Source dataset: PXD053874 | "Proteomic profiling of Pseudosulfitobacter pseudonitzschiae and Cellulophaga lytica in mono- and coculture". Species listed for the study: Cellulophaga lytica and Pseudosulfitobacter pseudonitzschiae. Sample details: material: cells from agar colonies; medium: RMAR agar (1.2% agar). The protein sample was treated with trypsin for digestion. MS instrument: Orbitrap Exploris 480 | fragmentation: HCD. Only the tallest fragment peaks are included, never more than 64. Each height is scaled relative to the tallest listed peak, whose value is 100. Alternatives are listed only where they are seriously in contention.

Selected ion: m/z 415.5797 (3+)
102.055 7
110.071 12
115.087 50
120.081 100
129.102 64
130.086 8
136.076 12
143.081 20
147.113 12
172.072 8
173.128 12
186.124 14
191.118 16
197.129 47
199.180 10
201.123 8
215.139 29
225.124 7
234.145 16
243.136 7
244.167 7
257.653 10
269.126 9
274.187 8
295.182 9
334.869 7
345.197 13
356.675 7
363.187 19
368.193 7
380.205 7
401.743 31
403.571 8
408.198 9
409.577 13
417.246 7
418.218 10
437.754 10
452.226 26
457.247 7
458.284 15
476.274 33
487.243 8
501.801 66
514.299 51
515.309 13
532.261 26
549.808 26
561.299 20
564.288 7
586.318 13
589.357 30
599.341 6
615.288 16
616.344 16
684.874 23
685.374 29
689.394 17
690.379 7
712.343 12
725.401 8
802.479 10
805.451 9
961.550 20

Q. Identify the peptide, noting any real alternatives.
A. ELSLLKEERK [firm]

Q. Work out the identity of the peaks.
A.
102.055 a1
129.102 y1-H2O
130.086 y1-NH3
147.113 y1
215.139 a2
225.124 b2-H2O
243.136 b2
334.869 y8+++
345.197 y5++
401.743 y6++
409.577 precursor-H2O+++
458.284 y7++
501.801 y8++
549.808 b9++
561.299 y4
689.394 y5
802.479 y6
Probable second peptide in the scan: RFNNPYYNR, 3+, precursor 415.20. Ions: b3 418.218, y3 452.226, b4 532.261, y4 615.288, y5 712.343